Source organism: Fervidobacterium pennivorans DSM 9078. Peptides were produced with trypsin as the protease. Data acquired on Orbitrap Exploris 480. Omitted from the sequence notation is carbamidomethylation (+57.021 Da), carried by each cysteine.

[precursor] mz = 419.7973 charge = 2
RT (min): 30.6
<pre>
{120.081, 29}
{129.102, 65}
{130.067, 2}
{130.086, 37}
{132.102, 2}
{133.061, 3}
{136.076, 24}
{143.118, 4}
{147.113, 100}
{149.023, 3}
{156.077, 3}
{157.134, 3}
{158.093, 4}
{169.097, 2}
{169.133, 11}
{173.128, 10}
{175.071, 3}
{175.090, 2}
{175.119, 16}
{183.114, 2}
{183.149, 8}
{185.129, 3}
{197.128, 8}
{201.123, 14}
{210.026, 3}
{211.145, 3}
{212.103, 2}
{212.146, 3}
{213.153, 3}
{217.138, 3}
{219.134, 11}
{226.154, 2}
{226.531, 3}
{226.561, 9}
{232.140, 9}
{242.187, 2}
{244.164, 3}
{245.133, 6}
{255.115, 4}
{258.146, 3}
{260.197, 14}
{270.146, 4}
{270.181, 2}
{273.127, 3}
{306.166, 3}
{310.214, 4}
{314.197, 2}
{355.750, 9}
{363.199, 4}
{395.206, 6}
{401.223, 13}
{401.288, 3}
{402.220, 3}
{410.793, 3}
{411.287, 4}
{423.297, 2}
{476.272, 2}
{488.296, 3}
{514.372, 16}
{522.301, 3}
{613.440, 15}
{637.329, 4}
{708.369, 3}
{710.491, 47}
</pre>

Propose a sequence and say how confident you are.
KPVILLR - 0.99

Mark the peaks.
158.093 [y1-NH3]; 175.119 [y1]; 211.145 [b4-NH3++]; 226.154 [b2]; 310.214 [int PVI]; 355.750 [y6++]; 401.288 [y3]; 410.793 [prec-H2O++]; 411.287 [prec-NH3++]; 423.297 [int PVIL]; 514.372 [y4]; 613.440 [y5]; 710.491 [y6]

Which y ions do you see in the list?
y1, y3, y4, y5 and y6.